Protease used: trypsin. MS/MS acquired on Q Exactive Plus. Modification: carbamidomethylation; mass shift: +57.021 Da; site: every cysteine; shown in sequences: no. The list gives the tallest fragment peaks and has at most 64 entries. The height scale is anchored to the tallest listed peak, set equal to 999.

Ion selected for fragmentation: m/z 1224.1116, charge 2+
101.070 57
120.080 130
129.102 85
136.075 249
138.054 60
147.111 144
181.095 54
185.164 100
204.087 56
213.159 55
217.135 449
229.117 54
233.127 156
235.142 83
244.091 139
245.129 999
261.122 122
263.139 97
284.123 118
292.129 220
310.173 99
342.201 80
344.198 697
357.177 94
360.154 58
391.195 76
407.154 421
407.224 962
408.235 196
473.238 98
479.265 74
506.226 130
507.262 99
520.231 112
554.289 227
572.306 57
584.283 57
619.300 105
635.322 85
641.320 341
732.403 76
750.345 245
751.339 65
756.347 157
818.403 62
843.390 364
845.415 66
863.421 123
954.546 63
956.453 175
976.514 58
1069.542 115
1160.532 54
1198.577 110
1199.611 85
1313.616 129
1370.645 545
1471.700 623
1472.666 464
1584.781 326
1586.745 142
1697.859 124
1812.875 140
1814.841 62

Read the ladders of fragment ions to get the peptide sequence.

The precursor sits at m/z 1224.1116 with charge 2+, so the neutral mass is 2446.209 Da.

Here is the y series, read from the C-terminus and starting from water plus a proton (19.018):
y1 147.111: +128.093 = K
y2 310.173: +163.062 = Y
y3 407.224: +97.051 = P
y4 554.289: +147.065 = F
y5 641.320: +87.031 = S
y6 756.347: +115.027 = D
y7 843.390: +87.043 = S
y9 1069.542: +226.152 = perhaps L/I + L/I
y10 1198.577: +129.035 = E
y11 1313.616: +115.039 = D
y12 1370.645: +57.029 = G
y13 1471.700: +101.055 = T
y14 1584.781: +113.081 = L/I
y15 1697.859: +113.078 = L/I
y16 1812.875: +115.016 = D
Step from the final y ion to the whole peptide (MH+): 634.34 = a stretch of undetermined residues

b ions, from the N-terminus, starting at a proton (1.007):
b2 245.129: +244.122 = perhaps F + P, or L/I + M (order unknown)
b3 344.198: +99.069 = V
b4 507.262: +163.064 = Y
b5 635.322: +128.060 = Q
b6 750.345: +115.023 = D
b7 863.421: +113.076 = L/I
b8 976.514: +113.093 = L/I

That gives [gap 244.122]VYQDLLTGDE[gap 226.152]SDSFPYK; these steps do not settle the rest. Read L as L or I.

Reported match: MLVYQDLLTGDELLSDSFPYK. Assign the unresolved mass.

244.122 = ML (calculated 244.125)
226.152 = LL (calculated 226.168)
Calculated mass 2446.198 Da; observed 2446.209 Da.

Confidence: almost certain, 99%
Fragment ions:
mz,ion
101.07,imm(Q)
120.08,imm(F)
129.10,y1-H2O
136.08,imm(Y)
147.11,y1
185.16,LV-CO internal
213.16,LV internal
217.14,a2
229.12,DL internal
233.13,PY-CO internal
235.14,VY-CO internal
244.09,QD internal
245.13,b2
261.12,PY internal
263.14,VY internal
292.13,YQ internal
310.17,y2
342.20,DLL internal
344.20,b3
391.20,VYQ internal
407.15,YQD internal
407.22,y3
479.27,a4
507.26,b4
554.29,y4
635.32,b5
641.32,y5
750.35,b6
756.35,y6
843.39,y7
845.42,b7-H2O
863.42,b7
956.45,y8
976.51,b8
1069.54,y9
1198.58,y10
1313.62,y11
1370.65,y12
1471.70,y13
1584.78,y14
1697.86,y15
1812.88,y16